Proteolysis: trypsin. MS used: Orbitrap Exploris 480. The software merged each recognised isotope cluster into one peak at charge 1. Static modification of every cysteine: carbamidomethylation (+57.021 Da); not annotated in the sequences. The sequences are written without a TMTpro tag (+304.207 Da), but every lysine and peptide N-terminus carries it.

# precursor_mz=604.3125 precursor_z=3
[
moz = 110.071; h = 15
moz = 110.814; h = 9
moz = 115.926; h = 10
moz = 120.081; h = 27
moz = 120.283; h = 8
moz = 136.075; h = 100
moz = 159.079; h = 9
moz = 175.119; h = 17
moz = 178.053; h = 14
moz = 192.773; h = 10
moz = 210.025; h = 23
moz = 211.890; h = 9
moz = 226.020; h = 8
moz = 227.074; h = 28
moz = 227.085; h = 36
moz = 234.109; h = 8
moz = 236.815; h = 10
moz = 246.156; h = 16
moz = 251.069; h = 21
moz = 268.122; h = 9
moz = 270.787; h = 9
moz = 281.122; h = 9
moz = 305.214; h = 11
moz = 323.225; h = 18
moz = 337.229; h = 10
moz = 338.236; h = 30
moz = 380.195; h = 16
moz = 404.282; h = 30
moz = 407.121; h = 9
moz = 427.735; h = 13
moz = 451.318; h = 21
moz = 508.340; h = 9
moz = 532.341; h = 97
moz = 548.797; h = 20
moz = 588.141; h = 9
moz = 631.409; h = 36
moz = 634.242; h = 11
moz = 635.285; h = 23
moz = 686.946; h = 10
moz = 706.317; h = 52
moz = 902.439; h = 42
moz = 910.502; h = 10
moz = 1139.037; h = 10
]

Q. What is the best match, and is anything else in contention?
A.
1) VQVYDPVAMEEAR: probable, 90%

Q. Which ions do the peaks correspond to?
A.
  136.075 immonium Y
  532.341 b2
  706.317 y6
  902.439 y8
  631.409 b3
  404.282 b1
  635.285 y5
  175.119 y1
  246.156 y2
  305.214 cleaved tag